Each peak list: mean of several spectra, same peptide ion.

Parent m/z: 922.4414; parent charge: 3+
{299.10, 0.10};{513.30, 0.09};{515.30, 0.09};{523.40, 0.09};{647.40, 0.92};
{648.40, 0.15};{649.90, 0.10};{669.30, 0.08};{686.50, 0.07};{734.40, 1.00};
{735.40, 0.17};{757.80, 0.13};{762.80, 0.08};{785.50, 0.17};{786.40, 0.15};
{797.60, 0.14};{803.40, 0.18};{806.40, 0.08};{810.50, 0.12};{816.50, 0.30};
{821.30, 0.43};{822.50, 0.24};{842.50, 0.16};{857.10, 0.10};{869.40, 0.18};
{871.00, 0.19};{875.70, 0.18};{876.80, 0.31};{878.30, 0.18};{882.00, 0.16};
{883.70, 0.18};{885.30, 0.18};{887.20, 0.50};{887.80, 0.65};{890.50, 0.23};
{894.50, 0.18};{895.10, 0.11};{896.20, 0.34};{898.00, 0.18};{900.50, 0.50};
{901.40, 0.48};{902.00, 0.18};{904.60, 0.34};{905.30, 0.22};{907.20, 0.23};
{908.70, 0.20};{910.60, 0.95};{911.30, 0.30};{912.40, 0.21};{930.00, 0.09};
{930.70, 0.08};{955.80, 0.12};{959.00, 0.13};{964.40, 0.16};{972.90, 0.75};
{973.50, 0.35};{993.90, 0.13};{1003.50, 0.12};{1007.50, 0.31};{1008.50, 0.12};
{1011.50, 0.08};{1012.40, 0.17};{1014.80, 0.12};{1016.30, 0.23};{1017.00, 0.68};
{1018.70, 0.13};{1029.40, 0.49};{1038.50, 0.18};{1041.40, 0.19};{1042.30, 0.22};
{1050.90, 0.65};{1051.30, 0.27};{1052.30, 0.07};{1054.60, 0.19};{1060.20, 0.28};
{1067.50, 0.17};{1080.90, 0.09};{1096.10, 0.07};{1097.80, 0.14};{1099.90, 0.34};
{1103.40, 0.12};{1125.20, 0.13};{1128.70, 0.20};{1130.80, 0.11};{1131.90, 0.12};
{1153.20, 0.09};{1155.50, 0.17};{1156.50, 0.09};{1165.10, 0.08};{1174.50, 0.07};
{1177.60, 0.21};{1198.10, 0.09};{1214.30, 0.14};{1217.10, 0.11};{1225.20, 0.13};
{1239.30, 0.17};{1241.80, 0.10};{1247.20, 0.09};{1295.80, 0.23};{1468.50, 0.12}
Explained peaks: 647.40 [y5], 734.40 [y6 +S], 821.30 [y7 +S], 649.90 [y11²⁺], 1177.60 [y21²⁺], 513.30 [b5], 816.50 [b8 +GM(+15.99)V], 930.70 [b9 +N], 972.90 [b18²⁺], 1060.20 [b20²⁺ +SS], 1165.10 [b22²⁺ +PL], 803.40 [y7-H2O], 1011.50 [b10-H2O], 1007.50 [b19-H2O²⁺], 648.40 [y5+i], 735.40 [y6+i]
Proposed sequence: QGLITGM(+15.99)VNVGSFFGC(+57.02)FLSSPLM(+15.99)DR (prob. 90%)
Modified residues: oxidation on M7, carbamidomethylation on C16 and oxidation on M23
Protein: High-affinity glucose transporter ght5 (ght5, P78831)
Position in protein: 58-82

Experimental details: organism=Schizosaccharomyces pombe. Fragmentation mode: CID. Fragment masses are of low resolution, good to about 0.5 m/z.